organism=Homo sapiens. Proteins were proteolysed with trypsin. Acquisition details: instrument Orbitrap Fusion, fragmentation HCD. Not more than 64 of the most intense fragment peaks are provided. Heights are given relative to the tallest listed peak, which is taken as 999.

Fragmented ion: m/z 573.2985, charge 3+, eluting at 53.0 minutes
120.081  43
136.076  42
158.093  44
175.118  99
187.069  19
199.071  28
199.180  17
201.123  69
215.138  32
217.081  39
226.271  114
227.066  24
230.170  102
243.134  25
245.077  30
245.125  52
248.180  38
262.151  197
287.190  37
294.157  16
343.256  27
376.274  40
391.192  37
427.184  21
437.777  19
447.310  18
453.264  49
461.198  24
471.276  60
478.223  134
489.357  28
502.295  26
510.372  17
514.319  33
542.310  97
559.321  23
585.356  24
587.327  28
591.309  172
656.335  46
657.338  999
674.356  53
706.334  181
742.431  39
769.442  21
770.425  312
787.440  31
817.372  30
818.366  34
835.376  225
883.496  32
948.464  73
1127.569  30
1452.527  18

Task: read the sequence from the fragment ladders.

Precursor (3+) at m/z 573.2985: neutral mass 1716.874 Da.

Start at 19.018 (water plus a proton) and follow the y series from the C-terminus:
y1 175.118: +156.100 = R
y2 262.151: +87.033 = S
y3 391.192: +129.041 = E
y4 478.223: +87.031 = S
y5 591.309: +113.086 = L/I
y6 706.334: +115.025 = D
y7 835.376: +129.042 = E
y8 948.464: +113.088 = L/I
Final y -> MH+: 769.42 = a stretch that the mass alone does not identify

b ions in order from the N-terminus, measured from a proton (1.007):
b1 287.190: +286.183 = G with the terminal +229.16
b3 471.276: +184.086 = perhaps P + S (order unknown)
b4 542.310: +71.034 = A
b5 657.338: +115.028 = D
b6 770.425: +113.087 = L/I
b7 883.496: +113.071 = L/I
b9 1127.569: +244.073 = perhaps D + E, or M(+15.99) + P (order unknown)

From these steps alone: (+229.16)-G[gap 184.086]ADLLEDLSESR. Read L as L or I.

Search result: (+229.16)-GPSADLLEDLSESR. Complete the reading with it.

184.086: PS, 184.085 by calculation
The peptide's calculated mass is 1716.873 Da.

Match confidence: 99%
Peak assignments: [(657.338, "b5"), (770.425, "b6"), (835.376, "y7"), (262.151, "y2"), (706.334, "y6"), (591.309, "y5"), (478.223, "y4"), (230.170, "cleaved tag"), (175.118, "y1"), (542.310, "b4"), (948.464, "y8"), (201.123, "internal-LS"), (471.276, "b3"), (245.125, "y2-17"), (453.264, "b3-18"), (158.093, "y1-17"), (742.431, "a6"), (217.081, "internal-SE"), (391.192, "y3"), (287.190, "b1"), (514.319, "a4"), (215.138, "internal-LE-28"), (883.496, "b7"), (245.077, "internal-ED"), (1127.569, "b9"), (817.372, "y7-18"), (199.071, "internal-SE-18"), (243.134, "internal-LE"), (461.198, "y4-17"), (227.066, "internal-ED-18"), (187.069, "internal-AD")]